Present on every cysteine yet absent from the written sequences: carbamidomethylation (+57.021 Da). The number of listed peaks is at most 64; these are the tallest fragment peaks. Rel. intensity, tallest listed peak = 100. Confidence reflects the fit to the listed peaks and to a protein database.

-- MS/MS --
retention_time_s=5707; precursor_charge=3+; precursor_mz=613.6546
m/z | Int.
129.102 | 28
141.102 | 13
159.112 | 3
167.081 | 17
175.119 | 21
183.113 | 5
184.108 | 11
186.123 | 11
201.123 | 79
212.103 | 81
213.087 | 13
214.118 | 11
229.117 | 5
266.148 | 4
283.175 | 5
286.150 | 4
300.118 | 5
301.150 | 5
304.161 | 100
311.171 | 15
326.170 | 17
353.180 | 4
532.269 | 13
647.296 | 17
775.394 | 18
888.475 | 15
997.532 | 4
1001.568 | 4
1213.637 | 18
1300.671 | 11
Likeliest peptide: DLPNVSPDLLKDLDER, very high
Modified residues: none
Theoretical neutral mass: 1837.9422 Da
Backbone bonds with an ion: 11 of 15
Protein: DNA-directed RNA polymerase subunit beta (rpoB, A0A147F9M4)
Location: 761-776
Measured neutral mass: 1837.942 Da
Stretches of unproven order: D1-L2, N4-V5, P7-D8, L13-D14
Identified fragments: 175.119 = y1, 184.108 = internal PN-CO, 186.123 = internal NV-CO, 201.123 = a2, 212.103 = internal PN, 213.087 = internal PD, 214.118 = internal NV, 229.117 = b2, 286.150 = y2-H2O, 300.118 = internal SPD, 301.150 = internal NVS, 304.161 = y2, 311.171 = internal PNV, 326.170 = b3, 532.269 = y4, 647.296 = y5, 775.394 = y6, 888.475 = y7, 1001.568 = y8, 1213.637 = y10, 1300.671 = y11

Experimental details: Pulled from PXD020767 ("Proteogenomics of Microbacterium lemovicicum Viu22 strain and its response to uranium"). The sample under study is from Microbacterium sp. LEw-1055. Conditions of this sample: strain: Viu22. Digestion was done with trypsin. Recorded on Q Exactive HF.